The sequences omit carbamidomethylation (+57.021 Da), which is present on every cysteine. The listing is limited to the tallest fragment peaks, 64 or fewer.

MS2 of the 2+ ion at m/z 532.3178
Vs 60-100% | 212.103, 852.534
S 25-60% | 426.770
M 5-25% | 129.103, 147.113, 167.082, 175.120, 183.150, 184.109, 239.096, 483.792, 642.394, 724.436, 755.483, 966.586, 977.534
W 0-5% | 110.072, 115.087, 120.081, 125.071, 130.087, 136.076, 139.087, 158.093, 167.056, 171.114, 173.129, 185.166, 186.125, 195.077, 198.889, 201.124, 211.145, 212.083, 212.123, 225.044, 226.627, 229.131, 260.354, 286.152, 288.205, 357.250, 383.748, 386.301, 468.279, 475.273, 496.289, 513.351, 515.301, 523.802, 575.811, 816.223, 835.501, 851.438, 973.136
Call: PNPLERPIK
Certainty: near certain
Modified residues: none; Formula: C48H82N14O13; Calculated monoisotopic mass: 1062.6186 Da; Precursor error: +2.3 ppm; Source protein: Rho GTPase-activating protein 25 (ARHGAP25, P42331); Protein's organism: Homo sapiens; Observed mass: 1062.621 Da; Residues whose order the peaks leave open: P7-I8
Assignments:
129.103 → y1-H2O+
130.087 → y1-NH3+
147.113 → y1+
183.150 → internal PL-CO
184.109 → a2+
195.077 → b2-NH3+
211.145 → internal PL
212.103 → b2+
286.152 → internal ER
357.250 → y3+
426.770 → y7++
475.273 → y8-NH3++
483.792 → y8++
496.289 → internal PLER
513.351 → y4+
523.802 → precursor-NH3++
642.394 → y5+
755.483 → y6+
835.501 → y7-NH3+
852.534 → y7+
966.586 → y8+

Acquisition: Organism(s): Homo sapiens. The fragmentation method was HCD.